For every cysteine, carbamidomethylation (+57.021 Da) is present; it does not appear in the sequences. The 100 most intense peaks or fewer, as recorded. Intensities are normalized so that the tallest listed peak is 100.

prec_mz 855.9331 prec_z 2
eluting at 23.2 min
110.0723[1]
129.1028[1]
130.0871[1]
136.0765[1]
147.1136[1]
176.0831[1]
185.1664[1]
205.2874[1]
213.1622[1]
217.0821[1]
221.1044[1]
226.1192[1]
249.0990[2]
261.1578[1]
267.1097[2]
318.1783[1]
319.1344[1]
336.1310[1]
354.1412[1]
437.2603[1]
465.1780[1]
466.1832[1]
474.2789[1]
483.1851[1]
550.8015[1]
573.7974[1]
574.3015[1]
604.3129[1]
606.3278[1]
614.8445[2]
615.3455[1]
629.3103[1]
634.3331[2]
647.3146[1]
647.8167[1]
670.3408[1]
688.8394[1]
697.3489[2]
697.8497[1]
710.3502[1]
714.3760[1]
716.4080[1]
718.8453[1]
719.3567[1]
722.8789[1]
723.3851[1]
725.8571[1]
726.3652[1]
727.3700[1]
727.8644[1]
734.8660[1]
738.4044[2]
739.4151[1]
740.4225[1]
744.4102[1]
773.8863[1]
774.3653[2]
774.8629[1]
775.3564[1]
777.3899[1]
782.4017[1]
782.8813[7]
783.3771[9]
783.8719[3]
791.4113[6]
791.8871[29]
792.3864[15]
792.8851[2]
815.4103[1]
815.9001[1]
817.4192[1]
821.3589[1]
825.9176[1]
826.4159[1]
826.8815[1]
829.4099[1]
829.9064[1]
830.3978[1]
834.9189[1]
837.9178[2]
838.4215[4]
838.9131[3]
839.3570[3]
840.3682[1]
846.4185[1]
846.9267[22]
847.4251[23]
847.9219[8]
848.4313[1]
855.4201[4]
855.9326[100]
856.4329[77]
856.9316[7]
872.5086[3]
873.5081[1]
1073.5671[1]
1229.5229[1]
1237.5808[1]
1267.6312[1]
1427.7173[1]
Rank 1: EHSELQDRLERGNK
Confidence: 99%
Lower-ranked matches: none close
Monoisotopic mass: 1709.8445 Da
Mass error: +4.2 ppm
Share of listed intensity explained: 79%
Bond coverage: 10 of 13
Protein: B-cell receptor-associated protein 29 (BCAP29, Q9UHQ4)
Precursor neutral mass: 1709.852 Da
Residues whose order the peaks leave open: L5-D7, L9-E10
Peak identities:
y1: 147.11
y2: 261.16
y3: 318.18
y4: 474.28
y6: 716.41
y7: 872.51
y10^2+: 614.84
y12^2+: 722.88
y13^2+: 791.41
b2: 267.11
b3: 354.14
b4: 483.19
b7: 839.36
b10: 1237.58
b11^2+: 697.35
b12^2+: 725.86
b13^2+: 782.88
y1-H2O: 129.10
y1-NH3: 130.09
y10-NH3^2+: 606.33
y12-NH3: 1427.72
y13-H2O^2+: 782.40
b2-H2O: 249.10
b3-H2O: 336.13
b4-H2O: 465.18
b11-NH3^2+: 688.84
b13-NH3^2+: 774.37
prec-H2O^2+: 846.93
prec^2+: 855.93
internal SE: 217.08
immonium H: 110.07
b4-H2O M+1: 466.18
y10^2+ M+1: 615.35
b11^2+ M+1: 697.85
y12^2+ M+1: 723.39
b12^2+ M+1: 726.37
b13-NH3^2+ M+1: 774.86
b13^2+ M+1: 783.38
b13^2+ M+2: 783.87
prec-H2O^2+ M+1: 847.43
prec-H2O^2+ M+2: 847.92
prec-H2O^2+ M+3: 848.43
prec^2+ M+1: 856.43
prec^2+ M+2: 856.93
y7 M+1: 873.51

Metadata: Organism of origin: Homo sapiens. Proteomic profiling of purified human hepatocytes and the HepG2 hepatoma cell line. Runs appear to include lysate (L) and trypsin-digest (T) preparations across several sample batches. Conditions of this sample: method: Q Exactive, LC-MS/MS. Proteins were proteolysed with trypsin. Fragmentation mode: HCD.